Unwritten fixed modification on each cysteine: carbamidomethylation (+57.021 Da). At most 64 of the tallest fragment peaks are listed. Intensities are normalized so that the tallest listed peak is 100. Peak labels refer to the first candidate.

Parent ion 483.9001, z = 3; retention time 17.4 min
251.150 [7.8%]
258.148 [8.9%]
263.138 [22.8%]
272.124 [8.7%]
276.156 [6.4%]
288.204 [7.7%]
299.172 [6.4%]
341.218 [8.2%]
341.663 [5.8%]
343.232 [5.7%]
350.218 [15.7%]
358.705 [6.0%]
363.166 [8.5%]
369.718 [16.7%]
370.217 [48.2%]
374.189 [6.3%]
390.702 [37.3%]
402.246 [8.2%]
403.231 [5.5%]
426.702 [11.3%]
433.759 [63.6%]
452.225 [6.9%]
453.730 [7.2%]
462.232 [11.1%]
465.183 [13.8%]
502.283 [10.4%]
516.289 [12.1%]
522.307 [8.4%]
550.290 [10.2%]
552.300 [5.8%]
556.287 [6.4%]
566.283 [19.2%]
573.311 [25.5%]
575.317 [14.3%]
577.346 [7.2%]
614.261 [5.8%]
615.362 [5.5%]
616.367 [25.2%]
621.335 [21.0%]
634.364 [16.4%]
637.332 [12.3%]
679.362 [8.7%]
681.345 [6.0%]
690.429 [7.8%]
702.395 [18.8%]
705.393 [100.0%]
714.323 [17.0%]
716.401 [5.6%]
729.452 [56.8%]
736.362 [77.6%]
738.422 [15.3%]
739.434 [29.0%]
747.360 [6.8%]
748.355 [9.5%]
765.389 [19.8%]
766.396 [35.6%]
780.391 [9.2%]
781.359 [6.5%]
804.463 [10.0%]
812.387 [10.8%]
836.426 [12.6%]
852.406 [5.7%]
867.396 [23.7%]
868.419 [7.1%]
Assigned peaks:
288.204  y2 +LR
402.246  y3 +N
516.289  y4 +N
573.311  y5 +G
452.225  b5
714.323  b7 +FD
556.287  y5-17
Possible sequences:
1. AGSHVFDYGNNLR | 0.99
Calculated monoisotopic mass: 1448.6797 Da
From protein: Urocanate hydratase (hutU, A0A7Y4IFI8)
Observed mass: 1448.678 Da
Probably co-isolated: VHIINLEK, charge 2, m/z 483.29; its peaks: y2 276.156, b3 350.218, b5 577.346, y5 616.367, b6 690.429, y6 729.452

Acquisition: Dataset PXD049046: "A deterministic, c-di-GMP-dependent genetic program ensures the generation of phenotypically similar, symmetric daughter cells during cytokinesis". In terms of species, the sample is from Myxococcus xanthus. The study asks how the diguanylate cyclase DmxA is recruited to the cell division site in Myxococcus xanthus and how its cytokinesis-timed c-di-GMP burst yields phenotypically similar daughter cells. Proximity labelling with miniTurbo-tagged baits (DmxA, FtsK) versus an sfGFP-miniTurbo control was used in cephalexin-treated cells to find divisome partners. Experimental condition: material: cells; treatment: biotin 100 µM and cephalexin 35 µg/ml; time: 4 h; medium: 1% CTT liquid medium; extract: streptavidin enrichment of biotinylated proteins, on-bead tryptic digest. Digestion enzyme: trypsin. Data were collected with HCD fragmentation on Orbitrap Exploris 480.